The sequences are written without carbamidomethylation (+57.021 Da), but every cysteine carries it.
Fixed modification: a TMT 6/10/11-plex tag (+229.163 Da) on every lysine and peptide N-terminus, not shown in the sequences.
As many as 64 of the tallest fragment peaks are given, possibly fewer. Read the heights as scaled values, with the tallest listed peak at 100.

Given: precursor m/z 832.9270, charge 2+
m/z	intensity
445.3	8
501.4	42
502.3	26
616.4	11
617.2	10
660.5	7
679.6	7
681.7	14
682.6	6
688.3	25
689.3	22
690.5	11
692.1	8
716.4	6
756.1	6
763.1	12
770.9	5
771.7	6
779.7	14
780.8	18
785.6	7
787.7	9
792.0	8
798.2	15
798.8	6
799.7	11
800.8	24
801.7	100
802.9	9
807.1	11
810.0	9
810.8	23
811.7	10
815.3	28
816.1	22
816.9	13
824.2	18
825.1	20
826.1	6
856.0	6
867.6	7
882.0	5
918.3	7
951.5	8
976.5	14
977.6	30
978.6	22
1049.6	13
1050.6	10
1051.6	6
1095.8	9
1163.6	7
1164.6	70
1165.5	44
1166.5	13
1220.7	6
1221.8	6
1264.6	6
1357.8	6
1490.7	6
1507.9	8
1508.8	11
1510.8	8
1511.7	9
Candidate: SQGGEPTYN(deam)VAVGR (99%)
Elemental formula: C68[13C]4H114N19[15N]O25
Theoretical neutral mass: 1663.8369 Da
Error: +1.6 ppm
Bond coverage: 7 of 13
Protein: Profilin-2 (PFN2, P35080)
Position in protein: 92-105
Precursor neutral mass: 1663.839 Da
Residues the ladder does not order: S1-Q2, G4-E5, T7-Y8, V10-G13
Peak assignments: 1164.6: b9, 1165.5: b9+i, 501.4: y5, 977.6: y9, 688.3: b5, 978.6: y9+i, 824.2: precursor-18^2, 1049.6: b8, 616.4: y6, 1050.6: b8+i, 445.3: b2, 1163.6: y11, 660.5: a5, 785.6: b6, 1220.7: y12, 1221.8: y12+i, 1490.7: b13

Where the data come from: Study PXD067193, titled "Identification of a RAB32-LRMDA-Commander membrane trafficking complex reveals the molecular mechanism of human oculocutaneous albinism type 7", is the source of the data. Derived from Homo sapiens. Sample details: material: GFP-trap pulldown from cultured cells; treatment: GFP-trap pull-down; method: TMT 10plex, high-pH fractionated, SPS-MS3, Proteome Discoverer result file. For digestion, trypsin was used. Fragmentation was carried out by CID. Fragment masses are of low resolution, good to about 0.5 m/z.